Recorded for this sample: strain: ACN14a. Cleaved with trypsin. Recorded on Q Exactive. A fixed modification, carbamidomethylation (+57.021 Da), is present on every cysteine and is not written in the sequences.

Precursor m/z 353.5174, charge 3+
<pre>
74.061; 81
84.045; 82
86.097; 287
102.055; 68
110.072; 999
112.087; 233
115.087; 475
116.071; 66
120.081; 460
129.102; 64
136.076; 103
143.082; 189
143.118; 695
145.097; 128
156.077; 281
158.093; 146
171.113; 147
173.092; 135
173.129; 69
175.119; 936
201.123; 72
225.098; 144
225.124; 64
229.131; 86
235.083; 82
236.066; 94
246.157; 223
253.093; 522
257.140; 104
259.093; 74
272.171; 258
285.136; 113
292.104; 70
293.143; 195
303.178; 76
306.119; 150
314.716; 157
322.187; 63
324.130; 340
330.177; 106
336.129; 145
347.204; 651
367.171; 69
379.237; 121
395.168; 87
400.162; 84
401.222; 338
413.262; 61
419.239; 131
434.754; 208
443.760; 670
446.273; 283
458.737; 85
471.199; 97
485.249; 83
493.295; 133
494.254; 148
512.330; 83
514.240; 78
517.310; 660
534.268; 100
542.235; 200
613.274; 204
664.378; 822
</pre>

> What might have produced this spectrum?
AADHFAVTAR
Conf.: confident

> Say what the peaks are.
175.119 y1
246.157 y2
347.204 y3
446.273 y4
517.310 y5
664.378 y6
401.222 y7++
458.737 y8++
494.254 y9++
143.082 b2
395.168 b4
542.235 b5
613.274 b6
158.093 y1-NH3
229.131 y2-NH3
330.177 y3-NH3
485.249 y9-H2O++
115.087 a2
367.171 a4
514.240 a5
143.118 AV-CO internal
145.097 TA-CO internal
171.113 AV internal
173.092 TA internal
173.129 VT-CO internal
201.123 VT internal
225.098 DH-CO internal
253.093 DH internal
257.140 HF-CO internal
285.136 HF internal
324.130 ADH internal
400.162 DHF internal
471.199 ADHF internal
74.061 imm T
110.072 imm H
112.087 imm R-NH3
120.081 imm F